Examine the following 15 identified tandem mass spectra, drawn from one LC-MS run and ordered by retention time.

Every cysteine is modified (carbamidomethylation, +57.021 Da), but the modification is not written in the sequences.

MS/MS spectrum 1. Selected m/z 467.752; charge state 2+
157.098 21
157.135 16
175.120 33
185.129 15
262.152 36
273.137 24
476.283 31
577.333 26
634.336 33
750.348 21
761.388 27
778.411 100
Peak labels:
y1 +R: 175.120
y2 +S: 262.152
y4 +TL: 476.283
y5 +T: 577.333
y7 +NS: 778.411
b2 +GV: 157.098
y7-NH3: 761.388
ID: GVNSTTLSR (0.99)
Calculated monoisotopic mass: 933.4880 Da

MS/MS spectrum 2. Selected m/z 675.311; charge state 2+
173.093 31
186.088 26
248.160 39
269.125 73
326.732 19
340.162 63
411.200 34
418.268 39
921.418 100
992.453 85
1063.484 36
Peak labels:
y2 +TK: 248.160
y4 +GI: 418.268
y9: 921.418
y10 +A: 992.453
y11 +A: 1063.484
b3 +GGA: 186.088
b4-H2O: 269.125
b5-H2O: 340.162
b6-H2O: 411.200
int(AT): 173.093
ID: GGATAASADDDGITK (0.90)
Calculated monoisotopic mass: 1348.6107 Da

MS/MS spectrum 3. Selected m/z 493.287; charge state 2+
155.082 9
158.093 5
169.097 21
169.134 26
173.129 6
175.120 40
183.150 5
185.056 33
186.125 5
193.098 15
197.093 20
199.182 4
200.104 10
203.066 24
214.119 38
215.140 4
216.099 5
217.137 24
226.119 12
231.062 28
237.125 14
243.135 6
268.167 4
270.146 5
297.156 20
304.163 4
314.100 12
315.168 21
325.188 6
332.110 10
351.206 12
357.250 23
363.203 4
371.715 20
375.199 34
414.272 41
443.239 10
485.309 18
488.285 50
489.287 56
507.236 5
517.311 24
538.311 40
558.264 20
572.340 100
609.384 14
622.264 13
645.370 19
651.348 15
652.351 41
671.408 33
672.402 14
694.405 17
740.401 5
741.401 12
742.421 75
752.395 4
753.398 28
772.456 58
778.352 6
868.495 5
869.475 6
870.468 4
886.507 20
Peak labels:
y3 +PLK: 357.250
y4 +G: 414.272
y5 +A: 485.309
y6 +S: 572.340
y7 +V: 671.408
y8 +T: 772.456
y9 +N: 886.507
b2 +VN: 214.119
b3 +T: 315.168
y9-H2O: 868.495
y9-NH3: 869.475
b2-NH3: 197.093
b3-H2O: 297.156
a2: 186.125
int(SAG): 216.099
int(AGP): 226.119
int(GPL): 268.167
ID: VNTVSAGPLK (0.99)
Calculated monoisotopic mass: 984.5604 Da

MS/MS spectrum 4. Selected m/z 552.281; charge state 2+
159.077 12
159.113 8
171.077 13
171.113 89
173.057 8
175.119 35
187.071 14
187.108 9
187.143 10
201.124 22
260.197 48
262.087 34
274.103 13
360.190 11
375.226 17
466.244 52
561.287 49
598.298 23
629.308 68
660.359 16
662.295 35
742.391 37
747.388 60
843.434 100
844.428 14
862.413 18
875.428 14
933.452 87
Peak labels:
y2 +LK: 260.197
y3 +D: 375.226
y5 +GE: 561.287
y6 +V: 660.359
y7 +S: 747.388
y8 +D: 862.413
y9 +A: 933.452
b2 +AV: 171.113
int(AD-CO): 159.077
int(SV-CO): 159.113
int(AD): 187.071
int(SV): 187.108
int(ADS): 274.103
ID: AVADSVGEDLK (0.99)
Calculated monoisotopic mass: 1102.5506 Da

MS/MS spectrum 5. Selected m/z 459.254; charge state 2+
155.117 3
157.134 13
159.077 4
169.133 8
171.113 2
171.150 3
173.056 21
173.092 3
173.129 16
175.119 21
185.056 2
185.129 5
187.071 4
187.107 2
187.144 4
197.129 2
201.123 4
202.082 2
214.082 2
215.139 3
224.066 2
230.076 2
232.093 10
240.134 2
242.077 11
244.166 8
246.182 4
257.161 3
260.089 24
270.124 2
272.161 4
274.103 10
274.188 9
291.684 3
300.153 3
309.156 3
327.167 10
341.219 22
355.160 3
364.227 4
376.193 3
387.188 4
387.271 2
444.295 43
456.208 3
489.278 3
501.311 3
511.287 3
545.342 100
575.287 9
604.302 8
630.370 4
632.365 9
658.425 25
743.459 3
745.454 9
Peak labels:
y1 +R: 175.119
y2 +V: 274.188
y3 +I: 387.271
y4 +G: 444.295
y5 +T: 545.342
y6 +I: 658.425
y7 +S: 745.454
b2 +DG: 173.056
b3 +S: 260.089
y2-NH3: 257.161
y7-H2O^2+: 364.227
b3-H2O: 242.077
b4-H2O: 355.160
b5-H2O: 456.208
a3: 232.093
int(TG): 159.077
int(GI): 171.113
int(SI-CO): 173.129
int(IT-CO): 187.144
int(IT-H2O): 197.129
int(SI): 201.123
int(IT): 215.139
int(ITG): 272.161
ID: DGSITGIVR (0.99)
Calculated monoisotopic mass: 916.4978 Da

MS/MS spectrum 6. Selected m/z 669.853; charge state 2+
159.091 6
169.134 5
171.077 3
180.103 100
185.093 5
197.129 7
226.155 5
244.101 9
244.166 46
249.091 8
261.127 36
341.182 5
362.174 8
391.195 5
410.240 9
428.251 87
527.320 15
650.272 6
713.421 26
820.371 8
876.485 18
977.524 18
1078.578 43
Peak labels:
y2 +PK: 244.166
y4 +PS: 428.251
y5 +V: 527.320
y7 +SV: 713.421
y8 +Y: 876.485
y9 +T: 977.524
y10 +T: 1078.578
b2 +IM(ox): 261.127
b3 +T: 362.174
y2-H2O: 226.155
y4-H2O: 410.240
b2-CH4SO: 197.129
int(PS): 185.093
int(M(ox)T): 249.091
ID: IM(ox)TTYSVVPSPK (0.99)
Calculated monoisotopic mass: 1337.6901 Da

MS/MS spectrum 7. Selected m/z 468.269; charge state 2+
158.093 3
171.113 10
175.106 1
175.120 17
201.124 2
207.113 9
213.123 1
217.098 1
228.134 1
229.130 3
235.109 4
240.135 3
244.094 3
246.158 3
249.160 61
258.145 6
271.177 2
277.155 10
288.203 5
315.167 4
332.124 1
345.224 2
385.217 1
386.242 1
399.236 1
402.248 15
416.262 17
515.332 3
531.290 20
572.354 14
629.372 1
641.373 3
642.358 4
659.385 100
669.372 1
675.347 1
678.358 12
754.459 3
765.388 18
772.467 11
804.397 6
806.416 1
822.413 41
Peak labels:
y1 +R: 175.120
y2 +A: 246.158
y3 +V: 345.224
y4 +G: 402.248
y5 +L: 515.332
y6 +G: 572.354
y7 +S: 659.385
y8 +L: 772.467
b2 +YL: 277.155
y1-NH3: 158.093
y2-NH3: 229.130
y4-NH3: 385.217
y7-H2O: 641.373
y7-NH3: 642.358
y8-H2O: 754.459
a2: 249.160
int(GL): 171.113
int(LS): 201.124
int(GLG): 228.134
int(LSG-H2O): 240.135
int(LSG): 258.145
int(SGLG): 315.167
ID: YLSGLGVAR (0.99)
Calculated monoisotopic mass: 934.5236 Da

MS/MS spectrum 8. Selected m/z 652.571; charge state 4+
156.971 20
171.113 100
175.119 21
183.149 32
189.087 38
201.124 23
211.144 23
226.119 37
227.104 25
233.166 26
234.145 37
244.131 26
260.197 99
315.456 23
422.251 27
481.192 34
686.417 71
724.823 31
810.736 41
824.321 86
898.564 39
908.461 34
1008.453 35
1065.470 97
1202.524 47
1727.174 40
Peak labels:
y2 +IK: 260.197
y10: 1008.453
y11 +G: 1065.470
y12 +H: 1202.524
y14^2+ +VM(ox): 724.823
b2 +LG: 171.113
ID: LGSTSDKPIFLVM(ox)HGGSGSTDDEIK (0.90)
Calculated monoisotopic mass: 2606.2534 Da

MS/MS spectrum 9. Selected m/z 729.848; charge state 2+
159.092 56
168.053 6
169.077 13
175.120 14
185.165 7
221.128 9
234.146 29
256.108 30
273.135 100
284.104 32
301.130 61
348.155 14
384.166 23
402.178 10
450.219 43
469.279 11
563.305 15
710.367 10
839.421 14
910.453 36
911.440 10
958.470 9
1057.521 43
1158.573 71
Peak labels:
y2 +SK: 234.146
y4 +SE: 450.219
y5 +L: 563.305
y6 +F: 710.367
y7 +E: 839.421
y8 +A: 910.453
y9 +F: 1057.521
y10 +T: 1158.573
b2 +NW: 301.130
b3 +T: 402.178
b2-NH3: 284.104
b3-H2O: 384.166
a2: 273.135
int(FAE): 348.155
immonium W: 159.092
ID: NWTFAEFLSESK (0.99)
Calculated monoisotopic mass: 1457.6827 Da

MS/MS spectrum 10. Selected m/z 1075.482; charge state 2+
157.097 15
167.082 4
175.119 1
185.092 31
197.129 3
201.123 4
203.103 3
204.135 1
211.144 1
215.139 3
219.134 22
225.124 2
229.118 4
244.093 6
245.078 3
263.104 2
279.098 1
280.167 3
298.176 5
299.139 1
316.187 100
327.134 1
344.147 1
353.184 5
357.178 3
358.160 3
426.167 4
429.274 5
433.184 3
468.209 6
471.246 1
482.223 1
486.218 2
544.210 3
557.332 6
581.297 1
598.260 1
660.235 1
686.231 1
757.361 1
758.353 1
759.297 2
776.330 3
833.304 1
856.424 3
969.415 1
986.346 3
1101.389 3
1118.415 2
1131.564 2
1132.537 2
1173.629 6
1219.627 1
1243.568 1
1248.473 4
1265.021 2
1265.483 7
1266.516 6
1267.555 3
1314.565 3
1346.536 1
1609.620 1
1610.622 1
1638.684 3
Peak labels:
y2 +SL: 219.134
y3 +P: 316.187
y4 +L: 429.274
b2 +FD: 263.104
b3 +Y: 426.167
b6 +YDE: 833.304
b9 +NGN: 1118.415
b10 +F: 1265.483
y2-H2O: 201.123
y3-H2O: 298.176
b8-H2O: 986.346
b9-NH3: 1101.389
b11-H2O: 1346.536
int(PS-CO): 157.097
int(PS-H2O): 167.082
int(PS): 185.092
int(LP): 211.144
int(VE): 229.118
int(EN): 244.093
int(DE): 245.078
int(DY): 279.098
int(YY-CO): 299.139
int(YY): 327.134
int(VED): 344.147
int(EDL): 358.160
int(NGNF): 433.184
int(EDLL): 471.246
ID: FDYYDENGNFVEDLLPSL (0.90)
Calculated monoisotopic mass: 2148.9528 Da

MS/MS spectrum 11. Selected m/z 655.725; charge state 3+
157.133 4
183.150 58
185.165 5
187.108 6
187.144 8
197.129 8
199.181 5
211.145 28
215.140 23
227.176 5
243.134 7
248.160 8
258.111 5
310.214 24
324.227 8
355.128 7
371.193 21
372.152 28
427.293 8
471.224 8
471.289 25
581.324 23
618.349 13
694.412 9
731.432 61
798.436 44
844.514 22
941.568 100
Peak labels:
y2 +TK: 248.160
y5 +EQI: 618.349
y6 +L: 731.432
y7 +I: 844.514
y8 +P: 941.568
y8^2+: 471.289
b2 +IT: 215.140
b4 +LV: 427.293
b7 +QQD: 798.436
b2-H2O: 197.129
b3-H2O: 310.214
a2: 187.144
int(LP-CO): 183.150
int(LL-CO): 199.181
int(LP): 211.145
int(LL): 227.176
int(LE): 243.134
int(EQ): 258.111
int(LLP): 324.227
int(LEQ): 371.193
int(QQD): 372.152
int(VQQD): 471.224
int(PILEQI): 694.412
ID: ITLVQQDLLPILEQITK (0.99)
Calculated monoisotopic mass: 1964.1558 Da

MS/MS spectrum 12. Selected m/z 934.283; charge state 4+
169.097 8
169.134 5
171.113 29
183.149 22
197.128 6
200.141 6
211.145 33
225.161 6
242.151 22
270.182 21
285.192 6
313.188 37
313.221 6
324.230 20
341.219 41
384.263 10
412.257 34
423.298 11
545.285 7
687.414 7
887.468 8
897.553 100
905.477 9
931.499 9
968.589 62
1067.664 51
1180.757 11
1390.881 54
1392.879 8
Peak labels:
y7: 687.414
y9 +PL: 897.553
y10 +A: 968.589
y11 +V: 1067.664
y14 +PLL: 1390.881
b2 +AV: 171.113
b3 +V: 270.182
b4 +A: 341.219
b5 +A: 412.257
a5: 384.263
int(AP): 169.097
int(PV-CO): 169.134
int(PL-CO): 183.149
int(PV): 197.128
int(PL): 211.145
int(VAA): 242.151
int(ALGA): 313.188
int(PLL): 324.230
int(PLLV): 423.298
ID: AVVAAPSTPVEKDPNAGTVGVALGAAPLLVAPLVALSAAR (0.90)
Calculated monoisotopic mass: 3733.1142 Da

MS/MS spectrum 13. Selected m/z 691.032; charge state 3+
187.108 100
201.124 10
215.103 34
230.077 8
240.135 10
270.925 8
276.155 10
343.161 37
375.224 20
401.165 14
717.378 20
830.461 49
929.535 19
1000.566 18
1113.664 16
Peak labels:
y2 +EK: 276.155
y3 +V: 375.224
y6 +NDI: 717.378
y7 +L: 830.461
y8 +V: 929.535
y9 +A: 1000.566
b2 +DV: 215.103
b4 +EG: 401.165
a2: 187.108
int(VT): 201.124
int(ND): 230.077
int(LND): 343.161
ID: DVEGVTEEVLAVLNDIVEK (0.99)
Calculated monoisotopic mass: 2070.0732 Da

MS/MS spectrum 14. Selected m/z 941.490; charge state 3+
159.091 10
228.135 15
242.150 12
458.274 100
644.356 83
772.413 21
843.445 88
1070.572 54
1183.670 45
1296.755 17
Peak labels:
y4: 458.274
y5 +W: 644.356
y6 +Q: 772.413
y7 +A: 843.445
y9 +NL: 1070.572
y10 +L: 1183.670
y11 +I: 1296.755
int(LN): 228.135
immonium W: 159.091
ID: WTSNSLEDFSLFVILNLAQWPVSR (0.90)
Calculated monoisotopic mass: 2821.4439 Da

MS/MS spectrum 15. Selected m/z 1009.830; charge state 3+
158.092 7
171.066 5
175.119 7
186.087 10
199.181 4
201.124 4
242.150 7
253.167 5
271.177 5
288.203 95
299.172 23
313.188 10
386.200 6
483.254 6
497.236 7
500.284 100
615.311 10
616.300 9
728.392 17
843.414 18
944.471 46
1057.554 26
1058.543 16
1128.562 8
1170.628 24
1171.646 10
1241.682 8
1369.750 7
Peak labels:
y1 +R: 175.119
y2 +I: 288.203
y4 +PD: 500.284
y5 +D: 615.311
y6 +I: 728.392
y7 +D: 843.414
y8 +T: 944.471
y9 +I: 1057.554
y10 +L: 1170.628
y11 +A: 1241.682
y12 +Q: 1369.750
b2 +NA: 186.087
b3 +L: 299.172
b4 +S: 386.200
b6 +ET: 616.300
y4-NH3: 483.254
b5-H2O: 497.236
a2: 158.092
a3: 271.177
int(LS): 201.124
int(QI): 242.150
int(LQA): 313.188
ID: NALSETMSSYGYQILQALITDIDPDIR (0.90)
Calculated monoisotopic mass: 3026.4907 Da

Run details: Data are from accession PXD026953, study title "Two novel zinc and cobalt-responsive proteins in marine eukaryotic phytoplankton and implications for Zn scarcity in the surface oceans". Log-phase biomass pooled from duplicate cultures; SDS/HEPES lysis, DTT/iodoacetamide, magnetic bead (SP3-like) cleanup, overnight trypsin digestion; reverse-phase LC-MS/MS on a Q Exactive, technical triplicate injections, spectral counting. Conditions of this sample: organism: Thalassiosira pseudonana; strain: CCMP1335; material: whole cells; treatment: cobalt added (no zinc); time: log phase; medium: EDTA-buffered trace metal seawater medium. Protein cleavage by trypsin. Instrument of acquisition: Q Exactive.